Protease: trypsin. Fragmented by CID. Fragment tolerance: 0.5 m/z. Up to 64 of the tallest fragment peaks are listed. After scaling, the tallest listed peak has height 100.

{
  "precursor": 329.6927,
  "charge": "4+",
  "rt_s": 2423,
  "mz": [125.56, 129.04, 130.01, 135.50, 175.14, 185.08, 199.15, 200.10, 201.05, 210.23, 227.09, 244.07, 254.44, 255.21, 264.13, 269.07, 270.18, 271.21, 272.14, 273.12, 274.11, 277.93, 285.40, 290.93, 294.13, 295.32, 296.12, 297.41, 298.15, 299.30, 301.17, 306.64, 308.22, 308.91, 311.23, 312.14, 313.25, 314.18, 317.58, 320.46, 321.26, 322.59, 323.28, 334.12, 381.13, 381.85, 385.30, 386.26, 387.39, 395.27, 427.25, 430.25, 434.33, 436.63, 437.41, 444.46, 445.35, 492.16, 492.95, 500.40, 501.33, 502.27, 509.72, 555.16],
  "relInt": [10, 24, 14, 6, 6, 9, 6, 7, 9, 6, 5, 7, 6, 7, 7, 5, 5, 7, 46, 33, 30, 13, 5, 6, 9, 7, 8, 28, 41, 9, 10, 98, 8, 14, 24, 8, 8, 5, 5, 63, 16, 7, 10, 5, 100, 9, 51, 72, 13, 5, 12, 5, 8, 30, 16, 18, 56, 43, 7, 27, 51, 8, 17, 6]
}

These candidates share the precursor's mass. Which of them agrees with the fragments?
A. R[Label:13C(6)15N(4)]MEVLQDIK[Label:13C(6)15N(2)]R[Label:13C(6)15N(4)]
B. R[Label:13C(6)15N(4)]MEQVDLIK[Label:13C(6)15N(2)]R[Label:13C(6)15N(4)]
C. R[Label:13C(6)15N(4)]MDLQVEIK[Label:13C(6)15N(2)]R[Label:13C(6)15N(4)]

B fits best.

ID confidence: highly likely, 95%
Peak annotations:
185.08  y1
297.41  y7+++
298.15  b2
381.13  y6++
385.30  b6++
427.25  b3
434.33  y3
445.35  y7++
509.72  y8++
555.16  b4